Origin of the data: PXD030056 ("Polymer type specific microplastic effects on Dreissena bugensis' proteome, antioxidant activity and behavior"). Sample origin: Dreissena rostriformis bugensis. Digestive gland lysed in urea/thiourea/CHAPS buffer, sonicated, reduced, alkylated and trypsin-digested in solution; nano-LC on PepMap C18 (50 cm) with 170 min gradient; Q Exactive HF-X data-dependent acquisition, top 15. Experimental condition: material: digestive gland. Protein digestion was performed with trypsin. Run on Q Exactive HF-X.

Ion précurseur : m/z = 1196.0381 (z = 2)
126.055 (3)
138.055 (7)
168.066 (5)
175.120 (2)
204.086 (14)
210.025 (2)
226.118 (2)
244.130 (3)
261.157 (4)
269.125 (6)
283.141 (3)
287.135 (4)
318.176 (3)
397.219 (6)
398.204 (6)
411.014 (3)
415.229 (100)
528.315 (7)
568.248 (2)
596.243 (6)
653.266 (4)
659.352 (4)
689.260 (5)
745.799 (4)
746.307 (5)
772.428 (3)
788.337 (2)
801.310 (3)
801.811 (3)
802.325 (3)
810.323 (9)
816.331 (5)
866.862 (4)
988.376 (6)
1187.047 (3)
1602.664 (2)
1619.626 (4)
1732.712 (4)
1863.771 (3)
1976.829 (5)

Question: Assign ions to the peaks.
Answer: 261.157 [y_2] | 318.176 [y_3] | 415.229 [y_4] | 528.315 [y_5] | 659.352 [y_6] | 772.428 [y_7] | 596.243 [b_6] | 653.266 [b_7] | 816.331 [b_8] | 988.376 [b_10] | 689.260 [b_14^2+] | 745.799 [b_15^2+] | 1619.626 [b_16] | 810.323 [b_16^2+] | 1732.712 [b_17] | 866.862 [b_17^2+] | 1863.771 [b_18] | 1976.829 [b_19] | 244.130 [y_2-17] | 397.219 [y_4-18] | 398.204 [y_4-17] | 801.310 [b_16-18^2+] | 801.811 [b_16-17^2+] | 568.248 [a_6] | 788.337 [a_8] | 1187.047 [precursor-18^2+] | 269.125 [int. PGN] | 746.307 [b_15^2+ 13C]

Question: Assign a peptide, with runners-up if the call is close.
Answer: AQGSDHGYGDMSGNLEIMIPGNK (prob. 98%)

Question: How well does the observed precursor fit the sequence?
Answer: Error -0.6 ppm vs. calculated m/z 1196.0388.

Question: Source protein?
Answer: K Homology domain-containing protein (DPMN_166888, A0A9D4EXT1, Dreissena polymorpha), residues 221 to 243; number of other genes with the same peptide: 2.

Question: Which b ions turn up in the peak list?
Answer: b6, b7, b8, b10, b14, b15, b16, b17, b18 and b19.

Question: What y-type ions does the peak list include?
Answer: y2, y3, y4, y5, y6 and y7.